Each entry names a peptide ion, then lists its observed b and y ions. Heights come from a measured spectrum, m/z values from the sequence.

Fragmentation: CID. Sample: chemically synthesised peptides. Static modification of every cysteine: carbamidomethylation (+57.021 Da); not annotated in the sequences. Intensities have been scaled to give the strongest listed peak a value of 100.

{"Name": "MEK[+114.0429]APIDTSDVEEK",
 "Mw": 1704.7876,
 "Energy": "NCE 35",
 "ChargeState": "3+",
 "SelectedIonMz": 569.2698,
 "moz": [261.090, 276.155, 287.636, 336.163, 353.666, 392.705, 404.190, 405.198, 450.218, 461.704, 500.742, 503.228, 504.266, 518.246, 544.258, 574.265, 601.772, 602.291, 619.293, 651.306, 671.318, 706.325, 715.827, 723.360, 780.348, 784.402, 787.881, 807.373, 899.429, 922.400, 1000.477, 1035.484, 1132.537],
 "height": [35, 16, 2, 14, 2, 94, 32, 11, 43, 15, 39, 19, 26, 5, 31, 22, 10, 16, 59, 8, 6, 96, 12, 81, 10, 35, 29, 59, 17, 100, 1, 3, 4],
 "annotation": ["b2", "y2", "b4(2+)", "b5(2+)", "y6(2+)", "b6(2+)", "y7(2+)", "y3", "b7(2+)", "y8(2+)", "b8(2+)", "b3", "y4", "y9(2+)", "b9(2+)", "b4", "b10(2+)", "y11(2+)", "y5", "b11(2+)", "b5", "y6", "b12(2+)", "y12(2+)", "b13(2+)", "b6", "y13(2+)", "y7", "b7", "y8", "b8", "y9", "y10"]}

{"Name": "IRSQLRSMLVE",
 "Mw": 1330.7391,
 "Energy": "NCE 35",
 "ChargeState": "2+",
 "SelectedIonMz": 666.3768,
 "moz": [247.129, 270.192, 299.687, 357.224, 360.213, 367.697, 377.738, 421.254, 485.283, 486.774, 488.268, 491.253, 531.784, 543.316, 578.285, 592.850, 598.367, 609.835, 734.387, 754.468, 841.500, 847.471, 972.541, 975.529, 1062.561, 1085.625],
 "height": [6, 6, 2, 4, 4, 2, 12, 8, 7, 11, 4, 12, 2, 57, 6, 100, 8, 19, 6, 5, 4, 7, 3, 6, 37, 6],
 "annotation": ["y2", "b2", "b5(2+)", "b3", "y3", "y6(2+)", "b6(2+)", "b7(2+)", "b4", "b8(2+)", "y8(2+)", "y4", "y9(2+)", "b9(2+)", "y5", "b10(2+)", "b5", "y10(2+)", "y6", "b6", "b7", "y7", "b8", "y8", "y9", "b9"]}

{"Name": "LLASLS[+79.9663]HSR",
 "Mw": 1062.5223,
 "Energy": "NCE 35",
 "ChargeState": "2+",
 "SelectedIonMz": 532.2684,
 "moz": [175.119, 227.175, 262.151, 298.213, 340.150, 383.666, 385.245, 399.210, 401.697, 419.184, 445.213, 475.726, 498.329, 566.208, 679.292, 766.324, 802.386, 837.361, 889.418, 950.445],
 "height": [9, 39, 10, 19, 3, 9, 7, 10, 11, 100, 2, 40, 6, 18, 6, 32, 2, 49, 5, 13],
 "annotation": ["y1", "b2", "y2", "b3", "y5(2+)", "y6(2+)", "b4", "y3", "b7(2+)", "y7(2+)", "b8(2+)", "y8(2+)", "b5", "y4", "y5", "y6", "b7", "y7", "b8", "y8"]}

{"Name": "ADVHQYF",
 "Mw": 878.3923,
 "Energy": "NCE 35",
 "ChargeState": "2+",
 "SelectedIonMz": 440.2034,
 "moz": [166.086, 187.071, 286.140, 329.150, 347.171, 357.664, 404.685, 423.199, 457.208, 551.257, 594.267, 693.336, 714.321, 808.362],
 "height": [56, 8, 2, 8, 2, 16, 2, 14, 2, 9, 7, 18, 100, 3],
 "annotation": ["y1", "b2", "b3", "y2", "y5(2+)", "b6(2+)", "y6(2+)", "b4", "y3", "b5", "y4", "y5", "b6", "y6"]}

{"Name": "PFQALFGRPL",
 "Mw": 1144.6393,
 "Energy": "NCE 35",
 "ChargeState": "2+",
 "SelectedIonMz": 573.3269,
 "moz": [229.155, 245.128, 295.176, 373.187, 385.256, 387.237, 442.277, 444.224, 451.266, 459.253, 507.780, 557.308, 589.346, 702.430, 704.377, 761.398, 773.467, 901.525, 917.499, 1048.594],
 "height": [31, 16, 2, 43, 25, 5, 100, 51, 15, 40, 50, 80, 83, 43, 43, 12, 61, 50, 89, 6],
 "annotation": ["y2", "b2", "y5(2+)", "b3", "y3", "y7(2+)", "y4", "b4", "y8(2+)", "b8(2+)", "b9(2+)", "b5", "y5", "y6", "b6", "b7", "y7", "y8", "b8", "y9"]}